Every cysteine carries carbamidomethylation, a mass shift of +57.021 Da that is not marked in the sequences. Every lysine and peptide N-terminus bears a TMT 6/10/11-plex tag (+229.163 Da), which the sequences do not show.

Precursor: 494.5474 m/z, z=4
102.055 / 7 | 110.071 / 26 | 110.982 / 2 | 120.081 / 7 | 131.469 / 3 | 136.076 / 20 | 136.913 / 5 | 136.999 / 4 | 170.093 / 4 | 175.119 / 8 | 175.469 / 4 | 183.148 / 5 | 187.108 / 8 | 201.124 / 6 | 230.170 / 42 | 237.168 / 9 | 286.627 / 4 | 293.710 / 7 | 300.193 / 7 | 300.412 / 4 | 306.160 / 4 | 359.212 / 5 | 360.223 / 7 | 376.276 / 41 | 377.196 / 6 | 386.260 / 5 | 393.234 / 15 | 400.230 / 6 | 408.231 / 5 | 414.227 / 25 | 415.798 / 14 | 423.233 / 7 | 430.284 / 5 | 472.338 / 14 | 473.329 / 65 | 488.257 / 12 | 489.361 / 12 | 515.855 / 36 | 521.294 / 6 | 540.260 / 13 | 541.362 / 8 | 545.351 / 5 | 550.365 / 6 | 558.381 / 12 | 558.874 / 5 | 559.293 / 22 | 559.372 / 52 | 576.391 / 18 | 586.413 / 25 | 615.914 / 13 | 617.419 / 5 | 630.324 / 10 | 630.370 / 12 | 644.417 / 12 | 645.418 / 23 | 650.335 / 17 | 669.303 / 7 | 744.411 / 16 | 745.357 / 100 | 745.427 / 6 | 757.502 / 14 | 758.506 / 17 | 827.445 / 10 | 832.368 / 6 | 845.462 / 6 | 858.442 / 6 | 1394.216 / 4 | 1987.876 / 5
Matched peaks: 376.276 [y1 +K] | 473.329 [y2 +P] | 237.168 [y2++] | 415.798 [y3++ +K] | 472.338 [y4++ +L] | 515.855 [y5++ +S] | 559.372 [y6++ +S] | 615.914 [y7++ +L] | 359.212 [b1 +E] | 488.257 [b2 +E] | 559.293 [b3 +A] | 630.324 [b4 +A] | 745.357 [b5 +D] | 858.442 [b6 +L] | 550.365 [y6-H2O++] | 201.124 [internal LS] | 558.381 [internal SLK] | 645.418 [internal SSLK] | 102.055 [Imm-E] | 230.170 [cleaved tag]
Top hit: EEAADLSSLKPK
Chance of being right: 0.99
Mods: only the fixed ones
Molecular formula: C79[13C]12H154N17[15N]3O27
Theoretical neutral mass: 1974.1606 Da
Error: -0.0 ppm
Share of listed intensity explained: 53%
Bonds covered: 11 of 11
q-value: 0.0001
Protein match: Peroxiredoxin-like 2A (PRXL2A, A0ABI7Z931)
Position in protein: 144-155
Species: Felis catus

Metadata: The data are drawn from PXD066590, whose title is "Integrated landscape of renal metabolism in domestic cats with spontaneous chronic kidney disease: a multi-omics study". The sample was obtained from Felis catus. Sample details: material: kidney medulla. For digestion, trypsin was used. The spectra were recorded on Orbitrap Fusion Lumos.